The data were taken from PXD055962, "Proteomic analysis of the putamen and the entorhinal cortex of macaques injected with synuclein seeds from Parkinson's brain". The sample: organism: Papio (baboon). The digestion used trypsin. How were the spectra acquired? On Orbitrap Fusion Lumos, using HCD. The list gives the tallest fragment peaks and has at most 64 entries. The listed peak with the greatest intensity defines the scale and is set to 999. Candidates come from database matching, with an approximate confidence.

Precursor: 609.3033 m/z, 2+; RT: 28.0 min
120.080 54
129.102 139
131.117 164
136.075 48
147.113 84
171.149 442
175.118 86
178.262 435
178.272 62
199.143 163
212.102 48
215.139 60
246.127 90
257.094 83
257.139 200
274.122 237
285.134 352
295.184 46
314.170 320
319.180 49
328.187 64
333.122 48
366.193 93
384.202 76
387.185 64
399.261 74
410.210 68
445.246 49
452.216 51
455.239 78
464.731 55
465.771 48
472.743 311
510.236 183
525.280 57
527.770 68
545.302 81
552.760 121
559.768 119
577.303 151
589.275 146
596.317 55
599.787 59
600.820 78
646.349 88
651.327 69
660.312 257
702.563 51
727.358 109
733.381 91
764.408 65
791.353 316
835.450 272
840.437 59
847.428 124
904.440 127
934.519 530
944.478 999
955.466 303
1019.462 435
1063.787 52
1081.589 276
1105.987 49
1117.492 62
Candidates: {"VVDLMAHM(ox)ASK": 0.99}
PTMs: oxidation on M8
Elemental formula: C51H88N14O16S2
Precursor error: -1.9 ppm
Intensity explained: 38%
Backbone bonds with an ion: 8 of 10
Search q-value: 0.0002
Precursor neutral mass: 1216.592 Da
Residues the ladder does not order: M8-S10
Peak assignments: [(129.102, "y(1)-18"), (147.113, "y(1)"), (171.149, "a(2)"), (199.143, "b(2)"), (314.170, "b(3)"), (328.187, "int VDL"), (452.216, "y(4)"), (510.236, "y(9)(2+)"), (525.280, "y(5)-64"), (527.770, "y(10)-64(2+)"), (559.768, "y(10)(2+)"), (577.303, "precursor-64(2+)"), (589.275, "y(5)"), (596.317, "y(6)-64"), (660.312, "y(6)"), (727.358, "y(7)-64"), (791.353, "y(7)"), (840.437, "y(8)-64"), (904.440, "y(8)"), (955.466, "y(9)-64"), (1019.462, "y(9)")]
Likely interfering peptide: HFVALSTNTTK (2+, m/z 609.83): b(2) 285.134, b(3) 384.202, b(4) 455.239, y(6) 651.327, y(8) 835.450, y(9) 934.519, y(10) 1081.589